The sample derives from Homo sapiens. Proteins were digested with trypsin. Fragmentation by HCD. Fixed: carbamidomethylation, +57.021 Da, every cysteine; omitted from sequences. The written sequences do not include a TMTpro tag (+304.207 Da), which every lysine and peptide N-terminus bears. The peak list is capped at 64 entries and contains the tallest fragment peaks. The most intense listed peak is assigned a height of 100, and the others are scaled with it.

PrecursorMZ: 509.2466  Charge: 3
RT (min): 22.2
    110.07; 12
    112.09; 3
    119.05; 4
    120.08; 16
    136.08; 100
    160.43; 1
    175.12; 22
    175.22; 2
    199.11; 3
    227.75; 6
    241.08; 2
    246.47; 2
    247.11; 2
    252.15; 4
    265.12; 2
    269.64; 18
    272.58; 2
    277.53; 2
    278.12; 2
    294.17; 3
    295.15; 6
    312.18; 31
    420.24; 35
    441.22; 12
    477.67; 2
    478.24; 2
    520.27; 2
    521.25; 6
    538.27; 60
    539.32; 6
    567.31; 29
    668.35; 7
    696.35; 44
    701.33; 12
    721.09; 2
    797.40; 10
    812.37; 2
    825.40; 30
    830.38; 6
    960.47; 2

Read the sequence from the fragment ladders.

Precursor record: m/z 509.2466 | charge 3+ | neutral mass 1524.718 Da.

The y-ion series, read from the C-terminus, with a start of 19.018 (water plus a proton):
y1 175.12: +156.10 = R
y2 312.18: +137.06 = H
y3 441.22: +129.04 = E
y4 538.27: +97.05 = P
y5 701.33: +163.06 = Y
y6 830.38: +129.05 = E
Delta mass, final y ion to intact peptide (MH+): 695.35 = a gap, left open

The b ions, taken from the N-terminus, build up from a proton (1.007):
b1 420.24: +419.23 = D with the terminal +304.21
b2 567.31: +147.07 = F
b3 696.35: +129.04 = E
b4 825.40: +129.05 = E

The peptide that matches is DFEEYPEHR, with a calculated mass of 1524.717 Da.

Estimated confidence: very strong, 99%
Ion assignments: 175.12 y1, 312.18 y2, 441.22 y3, 538.27 y4, 269.64 y4²⁺, 701.33 y5, 830.38 y6, 420.24 b1, 567.31 b2, 696.35 b3, 825.40 b4, 294.17 y2-H2O, 295.15 y2-NH3, 520.27 y4-H2O, 521.25 y4-NH3, 812.37 y6-H2O, 539.32 a2, 668.35 a3, 797.40 a4, 110.07 H immonium, 112.09 R-NH3 immonium, 120.08 F immonium, 136.08 Y immonium